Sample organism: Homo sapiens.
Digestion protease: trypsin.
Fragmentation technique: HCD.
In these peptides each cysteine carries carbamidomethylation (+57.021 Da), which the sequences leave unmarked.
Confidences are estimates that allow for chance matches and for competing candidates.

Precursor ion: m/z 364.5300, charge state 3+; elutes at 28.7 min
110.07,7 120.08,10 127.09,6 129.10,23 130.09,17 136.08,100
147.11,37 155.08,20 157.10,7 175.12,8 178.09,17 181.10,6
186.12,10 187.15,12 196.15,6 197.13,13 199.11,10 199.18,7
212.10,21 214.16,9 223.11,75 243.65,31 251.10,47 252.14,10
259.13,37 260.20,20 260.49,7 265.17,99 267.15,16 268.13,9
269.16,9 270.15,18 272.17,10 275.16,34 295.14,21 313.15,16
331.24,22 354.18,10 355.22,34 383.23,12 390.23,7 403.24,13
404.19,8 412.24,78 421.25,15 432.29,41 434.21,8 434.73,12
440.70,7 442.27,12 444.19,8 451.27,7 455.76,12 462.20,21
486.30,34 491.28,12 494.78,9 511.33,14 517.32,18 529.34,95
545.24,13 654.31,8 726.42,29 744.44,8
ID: YSPGGTPTAIK, 90%
Calculated mass: 1090.5659 Da
Precursor mass error: +2.1 ppm
Intensity explained: 66%
Organism: Homo sapiens
Residues the ladder does not order: Y1-S2
Annotated peaks:
ion	m/z
internal PG-CO	127.09
y1-H2O	129.10
y1-NH3	130.09
immonium Y	136.08
y1	147.11
internal PG	155.08
internal TP-H2O	181.10
internal TP	199.11
internal PGG	212.10
a2	223.11
b2	251.10
internal PTA-H2O	252.14
y2	260.20
y5++	265.17
internal PTA	270.15
internal PGGT	313.15
y3	331.24
internal PTAI	383.23
y9-H2O++	412.24
y9++	421.25
y4	432.29
a5	434.21
b5-H2O	444.19
y10-H2O++	455.76
b5	462.20
y5-H2O	511.33
y5	529.34
b6-H2O	545.24
y8-H2O	726.42
y8	744.44